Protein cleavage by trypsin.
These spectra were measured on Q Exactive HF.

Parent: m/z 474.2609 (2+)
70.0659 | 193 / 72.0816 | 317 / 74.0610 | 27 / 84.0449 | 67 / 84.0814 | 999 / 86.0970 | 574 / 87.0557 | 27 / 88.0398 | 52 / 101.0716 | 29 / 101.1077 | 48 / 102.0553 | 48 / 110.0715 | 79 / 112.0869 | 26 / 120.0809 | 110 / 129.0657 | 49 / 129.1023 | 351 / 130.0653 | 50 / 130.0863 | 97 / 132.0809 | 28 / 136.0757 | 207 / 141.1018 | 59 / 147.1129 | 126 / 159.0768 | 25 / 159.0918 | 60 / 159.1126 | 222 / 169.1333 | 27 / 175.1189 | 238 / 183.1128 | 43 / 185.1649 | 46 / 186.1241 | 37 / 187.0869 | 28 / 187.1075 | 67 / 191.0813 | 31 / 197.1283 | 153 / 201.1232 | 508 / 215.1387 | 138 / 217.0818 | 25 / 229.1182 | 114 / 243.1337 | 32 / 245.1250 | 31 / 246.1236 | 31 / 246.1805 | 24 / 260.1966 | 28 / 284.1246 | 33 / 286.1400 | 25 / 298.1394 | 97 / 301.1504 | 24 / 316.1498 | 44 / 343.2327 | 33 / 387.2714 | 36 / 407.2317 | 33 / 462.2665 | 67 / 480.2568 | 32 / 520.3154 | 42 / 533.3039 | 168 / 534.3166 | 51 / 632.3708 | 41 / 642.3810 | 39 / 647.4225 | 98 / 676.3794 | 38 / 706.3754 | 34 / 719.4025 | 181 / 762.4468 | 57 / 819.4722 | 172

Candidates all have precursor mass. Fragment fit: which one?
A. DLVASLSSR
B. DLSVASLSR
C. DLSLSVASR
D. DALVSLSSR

B, namely DLSVASLSR.

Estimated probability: 99%
Annotated peaks:
72.08	Imm-V
86.10	Imm-L/I
88.04	a1
112.09	Imm-R-NH3
175.12	y1
201.12	a2
229.12	b2
245.13	y2-NH3
298.14	b3-H2O
316.15	b3
462.27	y4
533.30	y5
632.37	y6
719.40	y7
Likely interfering peptide: KGDLFLVR/2 at m/z 474.29, with b2 186.12, b3 301.15, y3 387.27, y5 647.42, y6 762.45, y7 819.47